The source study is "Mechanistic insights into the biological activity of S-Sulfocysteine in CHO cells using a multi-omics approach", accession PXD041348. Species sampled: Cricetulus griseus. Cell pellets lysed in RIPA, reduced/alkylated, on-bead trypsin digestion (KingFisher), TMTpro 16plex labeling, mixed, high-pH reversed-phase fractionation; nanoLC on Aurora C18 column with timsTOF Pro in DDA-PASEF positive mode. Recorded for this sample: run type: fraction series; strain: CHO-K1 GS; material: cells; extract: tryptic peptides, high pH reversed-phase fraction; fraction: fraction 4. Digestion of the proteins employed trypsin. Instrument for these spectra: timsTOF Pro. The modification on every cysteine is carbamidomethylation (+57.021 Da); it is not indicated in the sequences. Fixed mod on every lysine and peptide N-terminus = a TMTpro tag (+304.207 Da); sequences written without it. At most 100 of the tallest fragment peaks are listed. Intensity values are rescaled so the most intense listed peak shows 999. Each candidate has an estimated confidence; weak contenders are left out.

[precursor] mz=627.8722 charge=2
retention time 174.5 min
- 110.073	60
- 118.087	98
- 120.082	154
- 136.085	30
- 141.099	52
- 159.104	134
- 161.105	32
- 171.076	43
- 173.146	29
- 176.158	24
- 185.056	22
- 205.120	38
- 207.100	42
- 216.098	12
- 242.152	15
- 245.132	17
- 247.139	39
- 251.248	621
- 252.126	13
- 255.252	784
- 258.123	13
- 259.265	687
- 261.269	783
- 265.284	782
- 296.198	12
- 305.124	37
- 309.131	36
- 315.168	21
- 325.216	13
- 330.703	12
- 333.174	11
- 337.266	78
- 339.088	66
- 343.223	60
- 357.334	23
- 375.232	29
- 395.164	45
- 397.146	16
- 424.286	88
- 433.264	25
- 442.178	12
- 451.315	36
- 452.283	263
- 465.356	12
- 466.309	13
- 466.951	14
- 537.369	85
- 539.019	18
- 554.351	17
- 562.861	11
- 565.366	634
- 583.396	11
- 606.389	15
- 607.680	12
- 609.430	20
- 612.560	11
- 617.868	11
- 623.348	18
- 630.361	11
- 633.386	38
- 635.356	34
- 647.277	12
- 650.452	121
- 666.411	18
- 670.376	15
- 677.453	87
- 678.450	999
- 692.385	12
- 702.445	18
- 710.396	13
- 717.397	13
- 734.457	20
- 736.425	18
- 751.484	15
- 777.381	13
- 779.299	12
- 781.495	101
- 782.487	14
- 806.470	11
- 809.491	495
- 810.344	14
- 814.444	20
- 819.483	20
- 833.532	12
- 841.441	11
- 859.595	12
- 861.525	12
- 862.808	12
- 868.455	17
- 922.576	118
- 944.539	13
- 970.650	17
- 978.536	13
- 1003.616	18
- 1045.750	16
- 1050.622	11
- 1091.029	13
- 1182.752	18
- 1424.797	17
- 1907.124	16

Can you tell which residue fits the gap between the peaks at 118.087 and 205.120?
The residue mass of serine (S) is 87.032, which matches the gap of 87.033.

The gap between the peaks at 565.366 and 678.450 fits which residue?
The gap equals 113.084 and corresponds to leucine or isoleucine (L/I), which has a residue mass of 113.084.

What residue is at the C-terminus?
It is valine (V).

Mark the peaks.
m/z 118.087: y1
m/z 205.120: y2
m/z 333.174: y3
m/z 452.283: b1
m/z 565.366: b2
m/z 678.450: b3
m/z 809.491: b4
m/z 922.576: b5
m/z 315.168: y3-H2O
m/z 424.286: a1
m/z 537.369: a2
m/z 650.452: a3
m/z 781.495: a4
m/z 120.082: F immonium

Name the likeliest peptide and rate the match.
1. FLLMLQSV - secure

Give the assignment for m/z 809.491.
Assignment for m/z 809.491: b4, i.e. the first 4 residues (FLLM), charge 1+.